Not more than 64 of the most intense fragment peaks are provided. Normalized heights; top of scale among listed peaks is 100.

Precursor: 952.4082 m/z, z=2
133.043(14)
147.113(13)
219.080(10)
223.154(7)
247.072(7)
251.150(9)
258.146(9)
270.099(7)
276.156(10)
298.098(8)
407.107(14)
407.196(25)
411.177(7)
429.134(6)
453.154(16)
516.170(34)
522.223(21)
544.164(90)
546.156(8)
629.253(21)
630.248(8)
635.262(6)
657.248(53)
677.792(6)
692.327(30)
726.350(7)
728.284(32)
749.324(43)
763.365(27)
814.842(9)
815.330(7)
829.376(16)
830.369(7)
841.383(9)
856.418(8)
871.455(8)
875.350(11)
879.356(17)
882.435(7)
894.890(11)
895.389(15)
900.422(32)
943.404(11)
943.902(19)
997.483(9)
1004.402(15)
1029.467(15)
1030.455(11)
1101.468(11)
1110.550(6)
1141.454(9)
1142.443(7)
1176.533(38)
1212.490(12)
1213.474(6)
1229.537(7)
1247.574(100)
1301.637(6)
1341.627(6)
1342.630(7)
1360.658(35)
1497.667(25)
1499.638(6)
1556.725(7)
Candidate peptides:
- DMC(cam)HIAFEHAGLDMEK, probability 99%
Precursor error: -2.3 ppm; Intensity explained: 80%; Backbone bonds with an ion: 15 of 15; Source protein: GDP-mannose 4,6-dehydratase (gmd, A0A3G8M7U0); Order not fixed by the main ion series: none
Annotated peaks:
Imm-C(cam) 133.043
y1 147.113
a2 219.080
int HI-CO 223.154
b2 247.072
int HI 251.150
y2-H2O 258.146
int C(cam)H-CO 270.099
y2 276.156
int C(cam)H 298.098
b3 407.107
y3 407.196
a4 516.170
y4 522.223
b4 544.164
a5 629.253
b11 2+ 635.262
b5 657.248
y6 692.327
b6 728.284
b13 2+ 749.324
y7 763.365
b14 2+ 814.842
y14 2+ 829.376
b7 875.350
b15 2+ 879.356
y15 2+ 894.890
y15 2+ 13C 895.389
y8 900.422
p-H2O 2+ 943.404
p-NH3 2+ 943.902
b8 1004.402
y9 1029.467
b9 1141.454
y10 1176.533
b10 1212.490
y11 1247.574
y12 1360.658

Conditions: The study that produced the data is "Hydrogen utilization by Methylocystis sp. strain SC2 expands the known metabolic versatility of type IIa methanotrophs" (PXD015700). Organism(s): Methylocystis hydrogenophila. Experimental condition: strain: SC2; material: cells. Digested with trypsin. Note that the instrument was Q Exactive.